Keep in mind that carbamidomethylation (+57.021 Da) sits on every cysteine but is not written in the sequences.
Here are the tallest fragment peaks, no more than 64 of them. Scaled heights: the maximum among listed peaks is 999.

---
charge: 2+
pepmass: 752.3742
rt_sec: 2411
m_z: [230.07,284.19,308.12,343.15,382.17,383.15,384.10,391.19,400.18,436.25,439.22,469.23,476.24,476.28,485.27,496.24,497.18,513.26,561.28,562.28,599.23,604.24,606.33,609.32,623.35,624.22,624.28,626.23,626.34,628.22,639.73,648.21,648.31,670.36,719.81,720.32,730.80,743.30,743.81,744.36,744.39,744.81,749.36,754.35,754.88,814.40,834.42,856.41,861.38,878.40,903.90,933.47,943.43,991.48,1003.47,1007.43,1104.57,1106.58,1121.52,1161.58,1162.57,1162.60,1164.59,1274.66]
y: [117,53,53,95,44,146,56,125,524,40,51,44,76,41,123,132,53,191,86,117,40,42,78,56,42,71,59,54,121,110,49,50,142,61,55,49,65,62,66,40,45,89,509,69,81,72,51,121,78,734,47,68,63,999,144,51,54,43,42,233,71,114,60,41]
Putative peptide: DNLGIIETSGDIEK
Assignment confidence: 0.99
Mods: none | Chemical formula: C63H106N16O26 | Precursor error: -8.4 ppm | Intensity explained: 59% | Backbone bonds with an ion: 8 of 13 | Measured neutral mass: 1502.734 Da | Residues the ladder does not order: D1-N2, G10-K14
Peak labels: 230.07: b2 | 284.19: int. LGI | 343.15: b3 | 382.17: b4-H2O | 383.15: b4-NH3 | 400.18: b4 | 485.27: a5 | 496.24: b5-NH3 | 513.26: b5 | 561.28: y5 | 609.32: b6-NH3 | 626.34: b6 | 648.31: y6 | 749.36: y7 | 878.40: y8 | 991.48: y9 | 1104.57: y10 | 1161.58: y11

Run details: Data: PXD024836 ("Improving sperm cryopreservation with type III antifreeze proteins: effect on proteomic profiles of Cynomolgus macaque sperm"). Recorded for this sample: organism: Macaca fascicularis; material: sperm. The enzyme used for digestion was trypsin. Instrument = timsTOF Pro.